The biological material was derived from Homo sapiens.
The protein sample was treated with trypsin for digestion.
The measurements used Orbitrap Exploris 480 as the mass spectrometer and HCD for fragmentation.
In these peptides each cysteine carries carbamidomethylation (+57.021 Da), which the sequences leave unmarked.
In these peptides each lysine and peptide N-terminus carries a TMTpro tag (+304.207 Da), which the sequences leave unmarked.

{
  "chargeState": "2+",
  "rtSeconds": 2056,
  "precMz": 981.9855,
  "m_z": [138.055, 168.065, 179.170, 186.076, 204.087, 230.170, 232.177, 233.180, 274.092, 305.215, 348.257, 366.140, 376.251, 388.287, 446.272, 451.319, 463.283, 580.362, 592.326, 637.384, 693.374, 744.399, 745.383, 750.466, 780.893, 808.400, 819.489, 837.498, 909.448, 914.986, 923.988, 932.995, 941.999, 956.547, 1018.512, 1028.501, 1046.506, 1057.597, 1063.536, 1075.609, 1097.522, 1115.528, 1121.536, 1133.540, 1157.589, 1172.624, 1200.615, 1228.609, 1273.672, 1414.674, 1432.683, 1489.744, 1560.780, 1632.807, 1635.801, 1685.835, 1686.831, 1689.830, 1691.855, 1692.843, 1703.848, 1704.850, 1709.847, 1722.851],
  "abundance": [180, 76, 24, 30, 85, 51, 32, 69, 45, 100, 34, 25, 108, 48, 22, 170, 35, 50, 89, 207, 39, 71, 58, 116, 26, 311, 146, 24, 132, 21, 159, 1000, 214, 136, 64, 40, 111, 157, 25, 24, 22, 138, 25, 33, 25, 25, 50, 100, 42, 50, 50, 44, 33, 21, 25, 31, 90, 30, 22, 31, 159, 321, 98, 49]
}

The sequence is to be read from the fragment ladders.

The precursor m/z of 981.9855 at charge 2+ translates to a neutral mass of 1961.956 Da.

y ladder, read from the C-terminal end, beginning with water plus a proton (19.018):
y1 451.319: +432.301 = K(+304.21)
y2 580.362: +129.043 = E
y3 637.384: +57.022 = G
y4 750.466: +113.082 = L/I
What is left from the last y ion to MH+: 1212.50 = a stretch that the mass alone does not identify

b-ion series, N-terminus onward, starting at 1.007 (a proton):
b1 376.251: +375.244 = A with the terminal +304.21
b2 463.283: +87.032 = S
b3 592.326: +129.043 = E
b4 693.374: +101.048 = T
b5 808.400: +115.026 = D
b6 909.448: +101.048 = T
b7 1046.506: +137.058 = H

Given the precursor mass, the b ion at 1046.506 and the y ion at 750.466 break bonds that are 167.00 apart: S(+79.97)

The peptide ASETDTHS[Phospho]IGEK is the match, with a theoretical mass of 1961.959 Da. Caveat: nothing in these steps tells L from I.

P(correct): 0.99
Ions assigned:
932.995 precursor-H3PO4²⁺
808.400 b5
637.384 y3
451.319 y1
1057.597 y7-H3PO4
819.489 y5-H3PO4
1115.528 b8-H3PO4
956.547 y6-H3PO4
909.448 b6
750.466 y4
1046.506 b7
376.251 b1
1228.609 b9-H3PO4
305.215 tag ion
592.326 b3
1018.512 a7
745.383 y11-H3PO4²⁺
580.362 y2
1414.674 b11-H3PO4
1489.744 y11-H3PO4
1273.672 y9-H3PO4
1028.501 b7-H2O
693.374 b4
463.283 b2
348.257 a1
1172.624 y8-H3PO4